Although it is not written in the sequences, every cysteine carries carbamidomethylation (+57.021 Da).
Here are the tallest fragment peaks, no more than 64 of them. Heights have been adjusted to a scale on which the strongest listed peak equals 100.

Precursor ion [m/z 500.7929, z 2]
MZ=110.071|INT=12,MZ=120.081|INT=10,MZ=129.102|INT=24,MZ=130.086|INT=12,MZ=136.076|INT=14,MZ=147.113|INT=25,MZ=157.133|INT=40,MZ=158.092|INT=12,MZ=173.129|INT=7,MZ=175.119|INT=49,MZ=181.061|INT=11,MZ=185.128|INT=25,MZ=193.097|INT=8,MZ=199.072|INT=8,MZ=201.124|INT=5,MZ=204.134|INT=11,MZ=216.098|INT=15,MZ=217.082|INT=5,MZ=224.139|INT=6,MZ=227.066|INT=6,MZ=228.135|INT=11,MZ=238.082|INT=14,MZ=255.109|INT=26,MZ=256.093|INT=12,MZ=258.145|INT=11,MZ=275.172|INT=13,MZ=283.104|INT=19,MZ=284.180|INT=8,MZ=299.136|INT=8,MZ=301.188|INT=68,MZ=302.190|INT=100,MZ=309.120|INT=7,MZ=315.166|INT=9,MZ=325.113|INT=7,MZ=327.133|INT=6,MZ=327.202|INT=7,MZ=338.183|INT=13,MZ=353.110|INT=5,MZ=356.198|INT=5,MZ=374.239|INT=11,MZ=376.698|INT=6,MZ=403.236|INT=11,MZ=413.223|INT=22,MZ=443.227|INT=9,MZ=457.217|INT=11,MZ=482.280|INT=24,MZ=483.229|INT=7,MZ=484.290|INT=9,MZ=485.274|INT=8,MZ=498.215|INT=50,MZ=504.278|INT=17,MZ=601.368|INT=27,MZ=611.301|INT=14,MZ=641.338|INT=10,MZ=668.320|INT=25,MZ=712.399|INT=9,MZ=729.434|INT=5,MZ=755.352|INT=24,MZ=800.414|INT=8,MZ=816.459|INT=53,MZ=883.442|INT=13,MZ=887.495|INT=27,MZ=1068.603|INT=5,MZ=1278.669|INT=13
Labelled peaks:
* 301.188 = y5++
* 816.459 = y7
* 157.133 = a2
* 601.368 = y5
* 887.495 = y8
* 185.128 = b2
* 147.113 = y1
* 129.102 = y1-H2O
* 275.172 = y2
* 130.086 = y1-NH3
* 374.239 = y3
* 258.145 = y2-NH3
* 484.290 = y4-H2O
* 315.166 = internal-SQV
* 443.227 = internal-SQVQ
* 712.399 = y6-NH3
* 485.274 = y4-NH3
* 327.202 = internal-VQV
* 729.434 = y6
Top candidate: LASQVQVQK
Assignment confidence: 99%
PTMs: none
Formula: C43H77N13O14
Mass error: -0.0 ppm
Intensity explained: 37%
Backbone bonds with an ion: 7 of 8
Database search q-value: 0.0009
Protein's organism: Mus musculus
Measured neutral mass: 999.571 Da
Order taken from the database: V5-Q6

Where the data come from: The biological material was derived from Mus musculus. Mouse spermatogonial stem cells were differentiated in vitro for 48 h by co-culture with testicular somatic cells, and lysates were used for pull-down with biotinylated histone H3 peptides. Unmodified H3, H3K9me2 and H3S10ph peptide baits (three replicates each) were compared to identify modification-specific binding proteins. Sample details: strain: EGFP-SSC cell line; material: spermatogonial stem cell lysate; treatment: H3S10ph peptide bait; time: 48 h differentiation co-culture; extract: biotin-streptavidin peptide pull-down, on-bead digest. Enzyme used for proteolysis: trypsin. Spectrometer: Orbitrap Fusion Lumos. Fragments with a clear isotope pattern were recalculated as singly charged ions.